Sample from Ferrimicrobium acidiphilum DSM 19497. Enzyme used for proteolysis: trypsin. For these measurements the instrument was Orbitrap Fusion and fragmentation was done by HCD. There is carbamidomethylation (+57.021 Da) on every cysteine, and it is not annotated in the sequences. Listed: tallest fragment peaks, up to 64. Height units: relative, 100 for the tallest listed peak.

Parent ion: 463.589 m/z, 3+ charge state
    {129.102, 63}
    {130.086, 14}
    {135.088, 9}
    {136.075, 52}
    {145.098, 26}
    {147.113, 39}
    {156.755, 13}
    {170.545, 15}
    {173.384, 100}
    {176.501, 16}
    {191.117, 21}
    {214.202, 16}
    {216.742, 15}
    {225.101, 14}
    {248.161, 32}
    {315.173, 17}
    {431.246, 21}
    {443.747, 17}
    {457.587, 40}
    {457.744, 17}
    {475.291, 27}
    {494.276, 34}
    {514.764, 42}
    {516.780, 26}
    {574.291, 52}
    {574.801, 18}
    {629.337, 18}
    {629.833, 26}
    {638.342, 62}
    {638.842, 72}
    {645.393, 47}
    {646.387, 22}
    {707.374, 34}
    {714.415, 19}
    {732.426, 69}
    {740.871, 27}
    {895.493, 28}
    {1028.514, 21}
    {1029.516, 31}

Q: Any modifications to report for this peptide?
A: No modifications to list.

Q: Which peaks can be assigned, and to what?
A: 129.10 is y1-H2O | 130.09 is y1-NH3 | 136.08 is imm. Y | 147.11 is y1 | 248.16 is y2 | 457.59 is parent-H2O+++ | 457.74 is b8++ | 475.29 is y4 | 494.28 is b4 | 514.76 is b9++ | 516.78 is y9++ | 574.29 is y10++ | 629.34 is y11-H2O++ | 629.83 is y11-NH3++ | 638.34 is y11++ | 638.84 is y11++ 13C | 645.39 is y6 | 714.42 is y7-H2O | 732.43 is y7 | 895.49 is y8 | 1028.51 is b9

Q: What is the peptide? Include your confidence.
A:
#1 LKDHYSGLNITK (confident)

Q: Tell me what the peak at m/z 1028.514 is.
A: Peak at m/z 1028.514, assigned b9: the first 9 residues (LKDHYSGLN), charge 1+.